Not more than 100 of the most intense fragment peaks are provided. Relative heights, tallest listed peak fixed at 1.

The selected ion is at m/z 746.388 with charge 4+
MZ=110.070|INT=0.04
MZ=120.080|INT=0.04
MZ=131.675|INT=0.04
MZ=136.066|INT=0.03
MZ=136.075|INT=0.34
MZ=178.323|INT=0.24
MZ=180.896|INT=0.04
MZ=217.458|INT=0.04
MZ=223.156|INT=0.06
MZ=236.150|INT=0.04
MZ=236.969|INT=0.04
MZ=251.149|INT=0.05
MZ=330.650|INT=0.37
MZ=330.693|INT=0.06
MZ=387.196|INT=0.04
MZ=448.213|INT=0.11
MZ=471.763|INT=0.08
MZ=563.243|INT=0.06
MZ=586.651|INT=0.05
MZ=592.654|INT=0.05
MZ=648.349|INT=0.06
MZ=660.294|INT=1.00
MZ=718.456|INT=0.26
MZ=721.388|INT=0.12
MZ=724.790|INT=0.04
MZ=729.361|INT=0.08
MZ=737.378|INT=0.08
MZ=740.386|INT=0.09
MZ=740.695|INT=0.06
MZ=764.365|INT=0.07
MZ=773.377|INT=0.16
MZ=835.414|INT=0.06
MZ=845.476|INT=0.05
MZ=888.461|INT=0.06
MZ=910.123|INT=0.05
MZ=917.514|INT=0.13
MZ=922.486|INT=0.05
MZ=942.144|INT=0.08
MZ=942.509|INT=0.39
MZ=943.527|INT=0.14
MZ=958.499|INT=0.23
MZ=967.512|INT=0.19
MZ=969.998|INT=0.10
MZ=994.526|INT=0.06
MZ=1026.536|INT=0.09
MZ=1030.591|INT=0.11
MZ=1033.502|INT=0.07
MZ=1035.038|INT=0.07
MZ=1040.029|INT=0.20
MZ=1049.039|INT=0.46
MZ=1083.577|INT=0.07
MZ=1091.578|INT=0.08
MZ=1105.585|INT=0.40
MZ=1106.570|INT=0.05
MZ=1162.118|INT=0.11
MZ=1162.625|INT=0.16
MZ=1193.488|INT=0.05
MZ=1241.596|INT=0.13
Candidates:
- ASPLAQHLVLDDGRPYISYILPDGTDR [highly likely]
Chemical formula: C133H208N36O42 | Share of listed intensity explained: 59% | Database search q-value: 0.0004 | Stretches of unproven order: A1-S2, P3-V9, D11-S18, G24-R27
What each peak is: 448.21 (y4) | 563.24 (y5 +D) | 660.29 (y6 +P) | 330.65 (y6++) | 773.38 (y7 +L) | 387.20 (y7++) | 1033.50 (y18++) | 942.14 (y25+++) | 917.51 (b9) | 1030.59 (b10 +L) | 967.51 (b18++) | 1049.04 (b19++ +Y) | 1105.59 (b20++ +I) | 737.38 (b20+++) | 1162.12 (b21++ +L) | 958.50 (b18-H2O++) | 1040.03 (b19-H2O++) | 223.16 (int(HL-CO)) | 251.15 (int(HL)) | 110.07 (imm H) | 136.08 (imm Y) | 1162.63 (b21++ isotope)

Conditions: The study covers Yarrowia lipolytica and Rhodotorula toruloides. Experimental condition: strain: IFO0880; material: cells; method: label-free data-dependent acquisition, Orbitrap Fusion Lumos. Protein cleavage by trypsin. Fragmentation mode: HCD.